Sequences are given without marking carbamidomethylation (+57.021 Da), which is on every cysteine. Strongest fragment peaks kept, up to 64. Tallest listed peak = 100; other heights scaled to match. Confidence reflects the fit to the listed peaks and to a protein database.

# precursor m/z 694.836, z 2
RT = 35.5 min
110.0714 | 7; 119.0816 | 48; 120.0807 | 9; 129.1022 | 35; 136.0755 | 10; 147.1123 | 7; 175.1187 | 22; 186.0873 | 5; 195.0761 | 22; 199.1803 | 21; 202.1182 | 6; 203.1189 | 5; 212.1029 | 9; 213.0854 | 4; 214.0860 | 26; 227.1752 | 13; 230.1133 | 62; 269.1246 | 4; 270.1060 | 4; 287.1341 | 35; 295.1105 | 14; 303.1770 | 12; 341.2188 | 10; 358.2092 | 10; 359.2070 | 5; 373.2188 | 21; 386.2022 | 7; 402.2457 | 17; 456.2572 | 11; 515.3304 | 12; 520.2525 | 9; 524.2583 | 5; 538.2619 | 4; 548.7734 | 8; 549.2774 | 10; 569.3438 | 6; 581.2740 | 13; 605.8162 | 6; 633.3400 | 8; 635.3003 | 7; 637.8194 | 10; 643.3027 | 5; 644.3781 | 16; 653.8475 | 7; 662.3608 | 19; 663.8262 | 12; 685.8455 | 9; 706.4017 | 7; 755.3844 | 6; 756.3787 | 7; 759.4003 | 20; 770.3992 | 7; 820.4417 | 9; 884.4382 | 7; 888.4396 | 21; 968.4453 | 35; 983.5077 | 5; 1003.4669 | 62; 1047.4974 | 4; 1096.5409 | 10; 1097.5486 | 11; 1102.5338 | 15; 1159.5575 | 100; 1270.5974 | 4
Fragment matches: 175.1187 y1; 186.0873 int QG; 202.1182 a2; 212.1029 b2-H2O; 213.0854 b2-NH3; 230.1133 b2; 269.1246 b3-H2O; 270.1060 b3-NH3; 287.1341 b3; 303.1770 y2; 341.2188 int IVQ; 358.2092 a4; 386.2022 b4; 402.2457 y3; 515.3304 y4; 635.3003 y11-H2O^2; 644.3781 y5; 759.4003 y6; 888.4396 y7; 1003.4669 y8; 1102.5338 y9; 1159.5575 y10; 1270.5974 y11-NH3
Best match: TQGVDEDEIVQR (0.99)
Mods: none; Chemical formula: C56H93N17O24; Monoisotopic mass: 1387.6579 Da; Matched intensity: 49%; Bond coverage: 10 of 11

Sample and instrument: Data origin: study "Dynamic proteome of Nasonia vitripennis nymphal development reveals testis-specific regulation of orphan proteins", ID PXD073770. organism=Nasonia vitripennis. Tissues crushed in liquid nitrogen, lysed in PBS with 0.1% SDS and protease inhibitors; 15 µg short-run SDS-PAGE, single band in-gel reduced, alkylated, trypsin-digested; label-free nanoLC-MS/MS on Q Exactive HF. Protease for the digest: trypsin. Instrument of acquisition: Q Exactive HF.